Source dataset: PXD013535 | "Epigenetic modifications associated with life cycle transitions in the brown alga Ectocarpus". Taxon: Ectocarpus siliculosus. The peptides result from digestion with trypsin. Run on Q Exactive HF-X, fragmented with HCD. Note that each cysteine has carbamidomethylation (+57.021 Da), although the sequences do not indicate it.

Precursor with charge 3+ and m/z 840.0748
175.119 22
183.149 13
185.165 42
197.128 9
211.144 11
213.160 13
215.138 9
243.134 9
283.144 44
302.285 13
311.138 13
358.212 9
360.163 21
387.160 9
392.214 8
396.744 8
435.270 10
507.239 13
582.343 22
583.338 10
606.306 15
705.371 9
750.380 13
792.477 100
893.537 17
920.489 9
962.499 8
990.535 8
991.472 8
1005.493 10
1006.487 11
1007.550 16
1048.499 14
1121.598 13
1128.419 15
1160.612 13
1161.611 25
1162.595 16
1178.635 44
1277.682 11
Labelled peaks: [(175.119, "y1 +R"), (435.270, "y3 +FI"), (582.343, "y4 +F"), (792.477, "y6 +PI"), (396.744, "y6^2"), (893.537, "y7 +T"), (1007.550, "y8 +N"), (1121.598, "y9 +N"), (1178.635, "y10 +G"), (1277.682, "y11 +V"), (311.138, "b2 +FY"), (1128.419, "b9"), (990.535, "y8-NH3"), (1160.612, "y10-H2O"), (1161.611, "y10-NH3"), (283.144, "a2"), (183.149, "internal-PI-CO"), (185.165, "internal-LV-CO"), (211.144, "internal-PI"), (213.160, "internal-LV"), (358.212, "internal-PIF"), (387.160, "internal-GNNT")]
Peptide call: FYTEDGNWDLVGNNTPIFFIR
ID confidence: 75%
Lower-ranked matches: FYSEEGNWDLVGNNTPIFFIR [15%]
More than one peptide fits the precursor and some of the fragments.
Observed mass: 2517.203 Da